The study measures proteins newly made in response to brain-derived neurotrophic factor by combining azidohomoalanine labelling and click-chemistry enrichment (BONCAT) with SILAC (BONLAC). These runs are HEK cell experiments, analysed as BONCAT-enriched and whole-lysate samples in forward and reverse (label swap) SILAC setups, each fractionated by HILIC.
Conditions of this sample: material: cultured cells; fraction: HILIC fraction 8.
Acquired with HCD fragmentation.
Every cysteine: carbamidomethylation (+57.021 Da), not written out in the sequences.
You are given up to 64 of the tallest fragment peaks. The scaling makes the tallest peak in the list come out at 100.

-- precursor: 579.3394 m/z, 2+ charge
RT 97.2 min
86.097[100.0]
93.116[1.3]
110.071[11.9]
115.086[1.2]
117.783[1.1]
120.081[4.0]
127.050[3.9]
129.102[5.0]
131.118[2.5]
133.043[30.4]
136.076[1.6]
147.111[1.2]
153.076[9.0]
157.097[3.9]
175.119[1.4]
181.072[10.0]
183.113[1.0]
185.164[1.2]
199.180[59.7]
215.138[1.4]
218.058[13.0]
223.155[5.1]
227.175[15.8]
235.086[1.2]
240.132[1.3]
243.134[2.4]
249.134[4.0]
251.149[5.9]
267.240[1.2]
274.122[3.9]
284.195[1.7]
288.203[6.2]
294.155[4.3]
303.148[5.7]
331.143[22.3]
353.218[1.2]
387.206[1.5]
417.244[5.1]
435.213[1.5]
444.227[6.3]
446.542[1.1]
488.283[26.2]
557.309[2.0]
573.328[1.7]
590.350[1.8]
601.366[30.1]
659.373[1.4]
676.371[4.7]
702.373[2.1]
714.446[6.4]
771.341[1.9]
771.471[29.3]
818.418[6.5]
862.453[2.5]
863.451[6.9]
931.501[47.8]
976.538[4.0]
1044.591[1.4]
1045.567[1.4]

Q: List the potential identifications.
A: LLCGLLAQ(deam)IR
Confidence: almost certain, 99%

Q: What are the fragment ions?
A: 86.097 = imm. L/I, 133.043 = imm. C(cam), 175.119 = y1, 199.180 = a2, 215.138 = int. Q(deam)I-CO, 218.058 = int. CG, 227.175 = b2, 243.134 = int. Q(deam)I, 274.122 = int. LC, 284.195 = int. GLL, 288.203 = y2, 331.143 = int. LCG, 387.206 = b3, 417.244 = y3, 444.227 = b4, 488.283 = y4, 557.309 = b5, 601.366 = y5, 714.446 = y6, 771.471 = y7, 931.501 = y8, 1044.591 = y9

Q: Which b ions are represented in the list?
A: b2, b3, b4 and b5.

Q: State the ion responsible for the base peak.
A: That's imm. L/I at m/z 86.097, in other words the immonium ion of leucine or isoleucine.